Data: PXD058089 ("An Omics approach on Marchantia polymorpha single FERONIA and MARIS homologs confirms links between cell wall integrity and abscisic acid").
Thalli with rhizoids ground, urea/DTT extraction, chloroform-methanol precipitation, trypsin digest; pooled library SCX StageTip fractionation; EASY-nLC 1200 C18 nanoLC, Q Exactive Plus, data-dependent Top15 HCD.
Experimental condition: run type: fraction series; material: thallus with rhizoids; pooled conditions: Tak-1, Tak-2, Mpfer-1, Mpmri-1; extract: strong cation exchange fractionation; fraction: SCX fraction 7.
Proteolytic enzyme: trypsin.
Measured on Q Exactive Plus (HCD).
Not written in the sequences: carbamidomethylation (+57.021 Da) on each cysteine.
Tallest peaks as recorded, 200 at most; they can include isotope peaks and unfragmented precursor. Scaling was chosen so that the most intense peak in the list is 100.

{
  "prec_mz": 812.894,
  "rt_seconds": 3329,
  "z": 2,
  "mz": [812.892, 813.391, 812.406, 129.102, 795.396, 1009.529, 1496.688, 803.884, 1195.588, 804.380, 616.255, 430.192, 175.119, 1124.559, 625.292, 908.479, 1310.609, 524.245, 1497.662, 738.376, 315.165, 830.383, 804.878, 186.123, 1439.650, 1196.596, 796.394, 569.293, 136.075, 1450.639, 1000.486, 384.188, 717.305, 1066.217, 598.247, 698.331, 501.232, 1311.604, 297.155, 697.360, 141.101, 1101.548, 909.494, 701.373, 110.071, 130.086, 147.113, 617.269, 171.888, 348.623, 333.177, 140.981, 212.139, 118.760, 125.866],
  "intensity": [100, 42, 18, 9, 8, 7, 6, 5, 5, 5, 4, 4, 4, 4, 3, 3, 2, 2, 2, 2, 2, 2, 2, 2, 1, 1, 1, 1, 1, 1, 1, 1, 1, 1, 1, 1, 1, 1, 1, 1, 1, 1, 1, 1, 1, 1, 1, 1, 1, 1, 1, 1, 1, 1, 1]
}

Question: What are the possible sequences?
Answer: KGEDADTLGLTGYER
Confidence: high

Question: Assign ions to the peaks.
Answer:
136.075  immonium Y
175.119  y1
186.123  b2
297.155  b3-H2O
315.165  b3
430.192  b4
501.232  b5
524.245  y4
598.247  b6-H2O
616.255  b6
625.292  y5
717.305  b7
738.376  y6
795.396  y7
796.394  y7+i
803.884  precursor-H2O^2
804.380  precursor-H2O^2+i
804.878  precursor-H2O^2+2i
812.892  precursor^2
813.391  precursor^2+i
830.383  b8
908.479  y8
1000.486  b10
1009.529  y9
1101.548  b11
1124.559  y10
1195.588  y11
1196.596  y11+i
1310.609  y12
1311.604  y12+i
1439.650  y13
1496.688  y14

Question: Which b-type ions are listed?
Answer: b2, b3, b4, b5, b6, b7, b8, b10 and b11.

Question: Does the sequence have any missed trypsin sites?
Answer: No cut occurred after K1, so the count is 1.

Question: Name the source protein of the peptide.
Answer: aconitate hydratase (AXG93_1409s1050, A0A176WHX0), residues 1059 to 1073.

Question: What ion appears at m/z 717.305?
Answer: The ion b7 accounts for m/z 717.305: the first 7 residues (KGEDADT), charge 1+.